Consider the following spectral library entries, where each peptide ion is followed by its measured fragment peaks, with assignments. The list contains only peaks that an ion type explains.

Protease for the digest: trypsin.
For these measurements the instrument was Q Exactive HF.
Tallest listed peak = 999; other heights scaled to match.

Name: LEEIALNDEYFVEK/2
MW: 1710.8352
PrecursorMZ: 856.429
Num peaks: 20
120.081 97 F immonium
129.102 111 y_1-H2O
136.077 80 Y immonium
147.113 94 y_1
185.129 111 internal IA
215.139 583 a_2
228.135 284 internal LN
243.134 999 b_2
259.092 153 internal EE
299.171 147 internal ALN
314.170 111 internal EIA
372.178 716 b_3
375.225 90 y_3
443.215 126 internal EEIA
522.289 147 y_4
685.352 82 y_5
929.437 130 y_7
1043.462 364 y_8
1156.548 374 y_9
1227.600 503 y_10
Posterior probability: 99%

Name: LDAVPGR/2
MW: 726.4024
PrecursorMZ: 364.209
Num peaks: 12
70.066 70 P immonium
72.082 62 V immonium
86.097 999 L/I immonium
175.119 281 y_1
201.124 196 a_2
229.118 366 b_2
300.157 278 b_3
312.167 233 y_3-NH3
329.193 744 y_3
428.264 78 y_4
499.300 507 y_5
614.331 231 y_6
Posterior probability: 99%

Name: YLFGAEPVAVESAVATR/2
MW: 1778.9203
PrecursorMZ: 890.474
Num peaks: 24
136.076 215 Y immonium
169.134 26 internal PV-CO
175.119 69 y_1
197.127 23 internal PV
201.086 31 internal AE
205.097 75 internal FG
249.160 178 a_2
258.107 21 internal GAE
268.166 22 internal PVA
276.134 63 internal FGA
277.156 140 b_2
517.303 23 y_5
550.312 32 y_11++
604.343 66 y_6
733.381 107 y_7
832.449 100 y_8
903.493 138 y_9
1002.553 30 y_10
1099.612 999 y_11
1228.657 192 y_12
1299.684 67 y_13
1338.707 21 y_14-H2O
1356.716 167 y_14
1503.772 100 y_15
Posterior probability: 90%